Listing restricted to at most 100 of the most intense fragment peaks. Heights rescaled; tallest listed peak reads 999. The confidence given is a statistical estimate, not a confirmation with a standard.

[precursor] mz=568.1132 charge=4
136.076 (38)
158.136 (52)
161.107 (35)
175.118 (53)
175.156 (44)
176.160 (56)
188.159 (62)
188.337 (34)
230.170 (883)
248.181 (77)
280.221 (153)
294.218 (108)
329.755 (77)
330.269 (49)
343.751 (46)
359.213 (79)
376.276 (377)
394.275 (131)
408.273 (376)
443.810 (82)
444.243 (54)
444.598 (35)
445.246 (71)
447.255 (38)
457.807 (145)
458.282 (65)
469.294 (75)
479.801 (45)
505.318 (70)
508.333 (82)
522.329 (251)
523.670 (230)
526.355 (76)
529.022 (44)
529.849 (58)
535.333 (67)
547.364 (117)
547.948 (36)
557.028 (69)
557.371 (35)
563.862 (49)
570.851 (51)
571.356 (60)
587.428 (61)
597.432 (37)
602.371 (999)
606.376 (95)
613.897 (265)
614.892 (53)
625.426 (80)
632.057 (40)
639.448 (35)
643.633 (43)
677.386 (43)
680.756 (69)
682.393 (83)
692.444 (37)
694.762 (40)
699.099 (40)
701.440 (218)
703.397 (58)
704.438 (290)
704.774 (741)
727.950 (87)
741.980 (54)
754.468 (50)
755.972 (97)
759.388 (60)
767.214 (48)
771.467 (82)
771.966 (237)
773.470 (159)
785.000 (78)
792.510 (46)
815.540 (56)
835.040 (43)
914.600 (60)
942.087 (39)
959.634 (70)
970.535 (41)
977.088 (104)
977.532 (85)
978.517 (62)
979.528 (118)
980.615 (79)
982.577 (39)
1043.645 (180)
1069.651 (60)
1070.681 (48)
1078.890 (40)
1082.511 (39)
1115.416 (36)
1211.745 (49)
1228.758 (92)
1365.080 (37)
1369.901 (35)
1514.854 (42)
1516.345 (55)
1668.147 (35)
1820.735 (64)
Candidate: (tmt)-K(tmt)VEVEPAK(tmt)VPEK(tmt) (confidence 0.99)
Modifications: a TMT 6/10/11-plex tag on the N-terminus, a TMT 6/10/11-plex tag on K1, a TMT 6/10/11-plex tag on K8 and a TMT 6/10/11-plex tag on K12 | Molecular formula: C93[13C]16H185N19[15N]4O27 | Calculated mass: 2268.4228 Da | Precursor mass error: +0.4 ppm | Share of listed intensity explained: 47% | Cleavages seen: 11 of 11 | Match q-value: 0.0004 | Precursor neutral mass: 2268.424 Da
Peak labels: 602.371 -> y3; 230.170 -> whole tag; 376.276 -> y1; 408.273 -> b3^2+; 613.897 -> y7^2+; 522.329 -> b5^2+; 523.670 -> b8^3+; 701.440 -> y4; 1043.645 -> b5; 457.807 -> b4^2+; 294.218 -> b1^2+; 606.376 -> b7^2+; 727.950 -> y9^2+; 625.426 -> PAK(tmt)V internal; 785.000 -> b8^2+; 526.355 -> PAK(tmt) internal; 505.318 -> y2; 587.428 -> b1; 914.600 -> b4; 571.356 -> b6^2+ isotope; 529.849 -> y5^2+; 815.540 -> b3; 570.851 -> b6^2+; 1211.745 -> b7; 343.751 -> b2^2+; 632.057 -> b11^3+

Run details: Origin (species): Mus musculus. Protein digestion was performed with trypsin. How were the spectra acquired? On Q Exactive, using HCD.